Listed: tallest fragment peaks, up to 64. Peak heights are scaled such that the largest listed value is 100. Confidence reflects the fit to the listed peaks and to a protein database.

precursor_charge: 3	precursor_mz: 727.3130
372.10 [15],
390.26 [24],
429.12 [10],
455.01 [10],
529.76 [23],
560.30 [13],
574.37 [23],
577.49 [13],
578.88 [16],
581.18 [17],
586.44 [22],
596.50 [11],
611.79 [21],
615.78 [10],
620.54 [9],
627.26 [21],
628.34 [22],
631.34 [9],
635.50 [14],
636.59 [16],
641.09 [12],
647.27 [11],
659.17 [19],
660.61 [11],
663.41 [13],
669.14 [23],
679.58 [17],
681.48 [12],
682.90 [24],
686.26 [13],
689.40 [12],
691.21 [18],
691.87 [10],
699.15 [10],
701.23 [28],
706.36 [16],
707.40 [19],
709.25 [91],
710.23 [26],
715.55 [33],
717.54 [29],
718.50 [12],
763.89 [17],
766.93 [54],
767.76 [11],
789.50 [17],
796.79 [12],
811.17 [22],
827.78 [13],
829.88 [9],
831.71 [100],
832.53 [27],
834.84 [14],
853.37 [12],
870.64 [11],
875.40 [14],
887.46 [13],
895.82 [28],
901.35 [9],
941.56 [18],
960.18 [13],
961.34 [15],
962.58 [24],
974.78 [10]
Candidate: EEMEEMETLFHVDAAAGDR [secure, 99%]
Mods: none | Molecular formula: C90H138N24O35S2 | Calculated mass: 2178.9198 Da | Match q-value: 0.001 | Residues whose order the peaks leave open: M6-T8, F10-D13, A14-R19
Peak annotations:
372.10 [15] b3-H2O,
390.26 [24] b3 or b6(2+),
429.12 [10] none,
455.01 [10] none,
529.76 [23] y10(2+),
560.30 [13] y6,
574.37 [23] none,
577.49 [13] none,
578.88 [16] none,
581.18 [17] none,
586.44 [22] y11(2+),
596.50 [11] none,
611.79 [21] none,
615.78 [10] none,
620.54 [9] none,
627.26 [21] none,
628.34 [22] none,
631.34 [9] none,
635.50 [14] none,
636.59 [16] none,
641.09 [12] none,
647.27 [11] none,
659.17 [19] none,
660.61 [11] none,
663.41 [13] none,
669.14 [23] none,
679.58 [17] none,
681.48 [12] none,
682.90 [24] none,
686.26 [13] none,
689.40 [12] none,
691.21 [18] none,
691.87 [10] none,
699.15 [10] none,
701.23 [28] none,
706.36 [16] none,
707.40 [19] none,
709.25 [91] none,
710.23 [26] none,
715.55 [33] none,
717.54 [29] none,
718.50 [12] none,
763.89 [17] none,
766.93 [54] y14(2+),
767.76 [11] none,
789.50 [17] none,
796.79 [12] none,
811.17 [22] none,
827.78 [13] none,
829.88 [9] none,
831.71 [100] y15(2+),
832.53 [27] none,
834.84 [14] none,
853.37 [12] none,
870.64 [11] none,
875.40 [14] none,
887.46 [13] none,
895.82 [28] y16(2+),
901.35 [9] none,
941.56 [18] none,
960.18 [13] none,
961.34 [15] y17(2+),
962.58 [24] none,
974.78 [10] none

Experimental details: The biological material was derived from Ceratopteris richardii. Conditions of this sample: run type: fraction series; material: frond extract; extract: native extract, size exclusion chromatography. Proteolysis: trypsin. Spectra from Orbitrap Fusion. Fragment tolerance: 0.5 m/z.